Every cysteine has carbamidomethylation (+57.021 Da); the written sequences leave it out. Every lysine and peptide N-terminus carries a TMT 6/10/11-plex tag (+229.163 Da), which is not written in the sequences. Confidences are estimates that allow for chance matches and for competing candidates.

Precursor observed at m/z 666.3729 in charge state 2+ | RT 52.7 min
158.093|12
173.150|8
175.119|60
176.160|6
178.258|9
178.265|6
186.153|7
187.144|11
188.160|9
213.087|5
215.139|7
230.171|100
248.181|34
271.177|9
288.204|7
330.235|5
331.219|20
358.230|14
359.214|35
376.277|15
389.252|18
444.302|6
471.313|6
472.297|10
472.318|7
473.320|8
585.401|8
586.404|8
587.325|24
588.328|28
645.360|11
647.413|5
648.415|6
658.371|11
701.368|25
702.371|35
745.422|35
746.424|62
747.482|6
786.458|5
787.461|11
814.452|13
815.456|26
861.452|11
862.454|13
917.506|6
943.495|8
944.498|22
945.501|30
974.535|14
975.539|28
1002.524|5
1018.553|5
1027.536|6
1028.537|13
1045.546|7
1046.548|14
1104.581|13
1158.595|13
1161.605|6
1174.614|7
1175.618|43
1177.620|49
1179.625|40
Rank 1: EIDGGLETLR
Confidence: 99%
PTMs: only the fixed ones
Chemical formula: C54[13C]4H99N14[15N]O20
Precursor error: +1.3 ppm
Matched intensity: 35%
Cleavages seen: 8 of 9
Organism: Cricetulus griseus
Neutral mass: 1330.731 Da
Fragment assignments:
230.171 → whole tag
175.119 → y1
359.214 → b1
745.422 → y7
701.368 → b5
587.325 → b3
331.219 → a1
389.252 → y3
814.452 → b6
158.093 → y1-NH3
472.297 → b2
271.177 → y2-NH3
943.495 → b7
288.204 → y2
444.302 → a2
786.458 → a6

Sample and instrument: The sample was taken from Cricetulus griseus. The sample: tmt channels: CHO-K1-IgG cells, CHL-YN-IgG cells, lung tissue (triplicates); fraction: 24. Enzymatic digestion was performed using trypsin. Acquisition: HCD on Orbitrap Fusion Lumos.